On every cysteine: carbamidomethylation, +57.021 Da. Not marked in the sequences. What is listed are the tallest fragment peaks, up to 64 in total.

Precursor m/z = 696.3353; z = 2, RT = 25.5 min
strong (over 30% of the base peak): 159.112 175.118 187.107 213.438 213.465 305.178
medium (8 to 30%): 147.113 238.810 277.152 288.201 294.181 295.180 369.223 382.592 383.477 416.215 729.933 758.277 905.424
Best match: SVAGTADDAAVEGTK, probability 90%
PTMs: none
Elemental formula: C56H94N16O25
Calculated mass: 1390.6576 Da
Share of listed intensity explained: 34%
Cleavages seen: 4 of 14
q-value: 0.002
Order taken from the database: S1-V2, A3-T5, D7-T14
Labelled peaks: 147.113 y1 +K; 905.424 y9; 187.107 b2 +SV; 416.215 b5 +AGT; 159.112 a2

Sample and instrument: organism=Mycobacterium tuberculosis. Experimental condition: material: cells; medium: Middlebrook 7H9 with OADC; extract: whole-cell lysate, in-gel trypsin digest. Peptides were generated by digestion with trypsin. Instrument: Q Exactive.